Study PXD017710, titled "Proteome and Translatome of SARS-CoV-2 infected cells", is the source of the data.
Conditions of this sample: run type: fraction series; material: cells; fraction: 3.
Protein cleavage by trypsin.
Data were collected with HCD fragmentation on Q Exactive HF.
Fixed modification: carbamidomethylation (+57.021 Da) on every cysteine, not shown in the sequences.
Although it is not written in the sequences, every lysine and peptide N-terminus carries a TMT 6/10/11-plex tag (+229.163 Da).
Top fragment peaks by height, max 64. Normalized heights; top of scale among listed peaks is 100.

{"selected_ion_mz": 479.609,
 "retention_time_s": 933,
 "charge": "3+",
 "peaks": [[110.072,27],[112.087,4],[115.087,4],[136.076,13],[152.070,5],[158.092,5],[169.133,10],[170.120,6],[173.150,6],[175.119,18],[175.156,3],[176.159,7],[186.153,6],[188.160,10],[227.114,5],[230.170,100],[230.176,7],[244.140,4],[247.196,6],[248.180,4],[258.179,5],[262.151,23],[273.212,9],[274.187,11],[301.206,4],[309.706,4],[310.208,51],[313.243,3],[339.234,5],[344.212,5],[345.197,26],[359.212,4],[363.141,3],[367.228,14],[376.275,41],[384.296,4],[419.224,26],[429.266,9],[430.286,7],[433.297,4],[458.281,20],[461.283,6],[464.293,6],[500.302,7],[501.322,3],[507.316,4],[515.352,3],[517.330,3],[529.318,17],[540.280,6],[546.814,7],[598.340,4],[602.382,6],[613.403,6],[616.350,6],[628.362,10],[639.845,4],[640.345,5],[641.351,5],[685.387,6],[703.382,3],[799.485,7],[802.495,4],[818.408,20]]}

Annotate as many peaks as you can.
376.28 y1 +K | 310.21 y3(2+) +SR | 546.81 y8(2+) | 345.20 b1 +D | 458.28 b2 +L | 529.32 b3 +A | 616.35 b4 +S | 703.38 b5 +S | 818.41 b6 +D | 515.35 y2-17 | 258.18 y2-17(2+) | 602.38 y3-17 | 598.34 b4-18 | 430.29 a2 | 501.32 a3 | 112.09 Imm-R-17 | 230.17 cleaved tag

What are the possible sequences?
DLASSDSRK (near certain)

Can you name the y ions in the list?
y1, y3 and y8.

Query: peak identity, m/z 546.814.
m/z 546.814 represents y8(2+), namely the last 8 residues (LASSDSRK), charge 2+.

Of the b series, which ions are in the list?
b1, b2, b3, b4, b5 and b6.